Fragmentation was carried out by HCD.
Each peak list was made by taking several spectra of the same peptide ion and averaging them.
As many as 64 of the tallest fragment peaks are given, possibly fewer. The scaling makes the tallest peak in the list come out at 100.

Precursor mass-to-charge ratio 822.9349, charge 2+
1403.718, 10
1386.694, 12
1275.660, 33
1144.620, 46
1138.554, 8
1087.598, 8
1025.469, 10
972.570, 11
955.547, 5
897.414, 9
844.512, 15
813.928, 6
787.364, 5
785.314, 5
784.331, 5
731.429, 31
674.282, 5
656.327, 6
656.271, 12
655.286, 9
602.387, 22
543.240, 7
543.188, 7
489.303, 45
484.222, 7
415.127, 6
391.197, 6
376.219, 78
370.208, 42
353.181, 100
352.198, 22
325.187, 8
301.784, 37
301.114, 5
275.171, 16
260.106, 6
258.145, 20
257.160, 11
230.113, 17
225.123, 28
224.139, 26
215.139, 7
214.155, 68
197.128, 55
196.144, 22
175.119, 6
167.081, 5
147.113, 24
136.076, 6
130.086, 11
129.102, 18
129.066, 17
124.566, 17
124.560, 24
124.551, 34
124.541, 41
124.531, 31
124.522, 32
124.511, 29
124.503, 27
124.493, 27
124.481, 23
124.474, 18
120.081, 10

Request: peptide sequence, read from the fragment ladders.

The uncharged mass of the precursor at m/z 822.9349 (2+) is 1643.855 Da.

y-ion series, C-terminus onward, starting at 19.018 (water plus a proton):
y1 147.113: +128.095 = K
y2 275.171: +128.058 = Q
y3 376.219: +101.048 = T
y4 489.303: +113.084 = L/I
y5 602.387: +113.084 = L/I
y6 731.429: +129.042 = E
y7 844.512: +113.083 = L/I
y8 972.570: +128.058 = Q
y9 1087.598: +115.028 = D
y10 1144.620: +57.022 = G
y11 1275.660: +131.040 = M
y12 1403.718: +128.058 = Q
The last y ion falls 241.14 short of MH+, which corresponds to perhaps L/I + Q (order unknown)

Result: <241.14>QMGDQLELLTQK, incomplete where a mass is shown. Any L could be I.

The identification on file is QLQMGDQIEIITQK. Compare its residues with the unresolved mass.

- QL: calculated 241.143, observed 241.14
Whole peptide: calculated 1643.855 Da, measured 1643.855.

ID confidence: 99%
Fragment matches:
y1 147.113
y2 275.171
y3 376.219
y4 489.303
y5 602.387
y6 731.429
y7 844.512
y8 972.570
y9 1087.598
y10 1144.620
y11 1275.660
y12 1403.718
b3 370.208
y1-18 129.102
y1-17 130.086
y2-18 257.160
y2-17 258.145
y8-17 955.547
y12-17 1386.694
b2-18 224.139
b2-17 225.123
b3-18 352.198
b3-17 353.181
b4-17 484.222
b6-18 655.286
b6-17 656.271
b7-17 784.331
b8-17 897.414
b9-18 1025.469
b10-18 1138.554
a2 214.155
p-18^2 813.928
internal IT-18 197.128
internal IT 215.139
internal TQ 230.113
internal QM 260.106
internal GDQ 301.114